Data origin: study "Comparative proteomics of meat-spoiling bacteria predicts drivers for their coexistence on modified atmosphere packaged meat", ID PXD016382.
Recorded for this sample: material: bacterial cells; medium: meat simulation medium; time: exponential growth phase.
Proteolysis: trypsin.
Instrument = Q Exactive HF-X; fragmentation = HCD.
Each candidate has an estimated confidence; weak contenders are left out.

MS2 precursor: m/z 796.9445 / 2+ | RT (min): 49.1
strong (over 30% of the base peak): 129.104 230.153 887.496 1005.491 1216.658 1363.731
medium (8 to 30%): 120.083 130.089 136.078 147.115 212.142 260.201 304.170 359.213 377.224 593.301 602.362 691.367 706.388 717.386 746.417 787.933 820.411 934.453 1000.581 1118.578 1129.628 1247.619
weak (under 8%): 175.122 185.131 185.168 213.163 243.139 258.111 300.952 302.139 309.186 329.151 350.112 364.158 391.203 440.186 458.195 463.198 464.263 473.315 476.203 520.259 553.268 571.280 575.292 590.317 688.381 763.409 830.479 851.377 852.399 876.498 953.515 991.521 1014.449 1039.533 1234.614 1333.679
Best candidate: TKFSELGLDENVLK (99%)
Modifications: none
Mass error: +18.0 ppm
Share of listed intensity explained: 72%
Backbone bonds with an ion: 13 of 13
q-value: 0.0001
Protein's organism: Brochothrix thermosphacta
Order taken from the database: none
Peak identities: 147.115 (y1), 260.201 (y2), 473.315 (y4), 602.362 (y5), 717.386 (y6), 830.479 (y7), 887.496 (y8), 1000.581 (y9), 1129.628 (y10), 1216.658 (y11), 1363.731 (y12), 746.417 (y13^2), 230.153 (b2), 377.224 (b3), 593.301 (b5), 706.388 (b6), 763.409 (b7), 876.498 (b8), 991.521 (b9), 1234.614 (b11), 1333.679 (b12), 129.104 (y1-H2O), 130.089 (y1-NH3), 212.142 (b2-H2O), 359.213 (b3-H2O), 575.292 (b5-H2O), 688.381 (b6-H2O), 787.933 (precursor-H2O^2), 185.168 (internal VL-CO), 213.163 (internal VL), 243.139 (internal EL), 364.158 (internal FSE), 458.195 (internal DENV), 120.083 (immonium F)
Apparently also in the isolation window: SSTAELANETC[+57.0215]AAIR [z=2] - 175.122 (y1), 476.203 (b5), 590.317 (y5), 691.367 (y6), 820.411 (y7), 934.453 (y8), 1005.491 (y9), 1118.578 (y10), 1247.619 (y11)